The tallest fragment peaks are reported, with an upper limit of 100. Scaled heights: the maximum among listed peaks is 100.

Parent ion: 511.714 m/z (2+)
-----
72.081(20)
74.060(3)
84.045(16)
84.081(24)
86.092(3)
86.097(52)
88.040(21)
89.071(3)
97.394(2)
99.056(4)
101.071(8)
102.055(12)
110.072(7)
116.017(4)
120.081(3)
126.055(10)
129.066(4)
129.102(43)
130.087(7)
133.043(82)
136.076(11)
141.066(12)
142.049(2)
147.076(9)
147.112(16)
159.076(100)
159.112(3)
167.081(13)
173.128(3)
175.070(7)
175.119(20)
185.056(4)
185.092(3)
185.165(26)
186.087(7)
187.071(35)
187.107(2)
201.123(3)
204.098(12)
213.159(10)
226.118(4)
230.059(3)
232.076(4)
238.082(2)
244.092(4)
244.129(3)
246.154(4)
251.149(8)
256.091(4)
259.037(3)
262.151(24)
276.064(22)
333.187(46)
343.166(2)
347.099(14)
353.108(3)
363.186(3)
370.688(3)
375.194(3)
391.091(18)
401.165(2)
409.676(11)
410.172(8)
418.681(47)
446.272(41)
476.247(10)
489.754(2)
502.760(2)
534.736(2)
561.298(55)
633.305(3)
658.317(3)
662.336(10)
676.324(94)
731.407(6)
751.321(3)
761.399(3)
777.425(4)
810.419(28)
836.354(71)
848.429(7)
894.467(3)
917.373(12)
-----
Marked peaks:
175.119 → y(1)
262.151 → y(2)
333.187 → y(3)
446.272 → y(4)
561.298 → y(5)
676.324 → y(6)
836.354 → y(7)
418.681 → y(7)++
187.071 → b(2)
347.099 → b(3)
658.317 → y(6)-H2O
409.676 → y(7)-H2O++
410.172 → y(7)-NH3++
88.040 → a(1)
159.076 → a(2)
232.076 → int AC[Carbamidomethyl]
276.064 → int C[Carbamidomethyl]D
391.091 → int C[Carbamidomethyl]DD
86.097 → imm(L/I)
133.043 → imm(C(cam))
First choice: DAC[Carbamidomethyl]DDLASR
Chance of being right: 0.99
Formula: C38H63N13O18S | Monoisotopic mass: 1021.4135 Da | Cleavages seen: 7 of 8 | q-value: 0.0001 | Species: Nezara viridula | Precursor neutral mass: 1021.413 Da | Residues whose order the peaks leave open: D1-A2

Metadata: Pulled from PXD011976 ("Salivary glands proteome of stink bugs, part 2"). The biological material was derived from Nezara viridula. Recorded for this sample: material: salivary glands; sex and stage: mature female; extract: soluble protein extract, trypsin digest. The proteins underwent trypsin digestion. What were the spectra measured on? Q Exactive Plus.